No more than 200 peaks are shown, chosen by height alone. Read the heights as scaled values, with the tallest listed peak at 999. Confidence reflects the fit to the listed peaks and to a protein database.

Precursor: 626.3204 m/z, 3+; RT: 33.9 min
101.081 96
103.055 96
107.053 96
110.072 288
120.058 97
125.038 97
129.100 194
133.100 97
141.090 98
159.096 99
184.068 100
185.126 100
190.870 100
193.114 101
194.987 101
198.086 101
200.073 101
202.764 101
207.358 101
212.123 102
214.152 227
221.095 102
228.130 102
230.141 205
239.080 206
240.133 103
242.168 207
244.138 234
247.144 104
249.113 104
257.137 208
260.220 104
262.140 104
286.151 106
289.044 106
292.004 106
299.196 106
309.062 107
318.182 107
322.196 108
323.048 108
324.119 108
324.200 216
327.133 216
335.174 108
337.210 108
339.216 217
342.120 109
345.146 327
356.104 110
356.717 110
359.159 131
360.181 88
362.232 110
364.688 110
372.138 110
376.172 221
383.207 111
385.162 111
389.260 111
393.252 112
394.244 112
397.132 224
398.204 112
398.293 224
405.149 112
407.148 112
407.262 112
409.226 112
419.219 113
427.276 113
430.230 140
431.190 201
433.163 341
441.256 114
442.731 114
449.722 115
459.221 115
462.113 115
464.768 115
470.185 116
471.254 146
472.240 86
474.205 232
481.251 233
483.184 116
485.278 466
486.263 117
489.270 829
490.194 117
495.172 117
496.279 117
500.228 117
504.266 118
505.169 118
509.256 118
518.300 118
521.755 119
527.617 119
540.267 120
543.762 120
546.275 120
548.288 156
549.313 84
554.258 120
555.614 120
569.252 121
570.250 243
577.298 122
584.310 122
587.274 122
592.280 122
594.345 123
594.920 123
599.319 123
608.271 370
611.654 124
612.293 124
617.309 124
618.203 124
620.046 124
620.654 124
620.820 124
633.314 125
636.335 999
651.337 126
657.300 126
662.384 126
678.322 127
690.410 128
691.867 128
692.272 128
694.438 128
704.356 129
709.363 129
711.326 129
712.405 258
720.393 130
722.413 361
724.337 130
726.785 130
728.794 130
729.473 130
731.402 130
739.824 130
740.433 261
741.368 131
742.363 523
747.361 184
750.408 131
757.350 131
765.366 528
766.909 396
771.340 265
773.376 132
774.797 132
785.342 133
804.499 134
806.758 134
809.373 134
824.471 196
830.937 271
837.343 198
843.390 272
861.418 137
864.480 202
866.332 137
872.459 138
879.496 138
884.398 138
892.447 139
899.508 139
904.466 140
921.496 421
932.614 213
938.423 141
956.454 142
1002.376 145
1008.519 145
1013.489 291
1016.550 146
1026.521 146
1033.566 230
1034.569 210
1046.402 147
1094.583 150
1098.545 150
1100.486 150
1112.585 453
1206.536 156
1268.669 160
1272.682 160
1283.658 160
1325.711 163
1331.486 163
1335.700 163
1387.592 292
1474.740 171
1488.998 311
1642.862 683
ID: DTQLFHTIGVEFLNKD (99%)
Modified residues: none | Elemental formula: C85H129N21O27 | Bonds covered: 11 of 15 | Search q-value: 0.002 | Protein match: Ras-related protein Rab-9A (RAB9A, P51151) | Protein positions: 33-48 | Organism: Homo sapiens | Order not shown by the fragments: D1-T2, L4-F5, I8-G9, L13-N14
Matched peaks: 110.072 immonium H; 262.140 y2; 327.133 b3-H2O; 345.146 b3; 359.159 y3-NH3; 471.254 y4-H2O; 472.240 y4-NH3; 489.270 y4; 548.288 b10-NH3^2; 587.274 b5-H2O; 620.654 prec-NH3^3; 636.335 y5; 724.337 b6-H2O; 742.363 b6; 747.361 y6-H2O; 765.366 y6; 766.909 y13^2; 830.937 y14^2; 843.390 b7; 872.459 b15^2; 1013.489 b9; 1016.550 y9-H2O; 1094.583 b10-H2O; 1112.585 b10; 1272.682 y11; 1642.862 y14-H2O

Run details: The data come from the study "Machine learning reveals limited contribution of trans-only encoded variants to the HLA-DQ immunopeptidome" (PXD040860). Organism(s): Homo sapiens. Sample details: run type: fraction series; strain: IHW09093; material: HLA-homozygous B lymphoblastoid cells; medium: RPMI with 15% fetal bovine serum and sodium pyruvate; extract: HLA-DQ-bound peptides (SPVL3 antibody affinity eluate); fraction: RP-HPLC fraction 24. Note that the peptides were measured with no protease digestion. MS/MS acquired on TripleTOF 5600.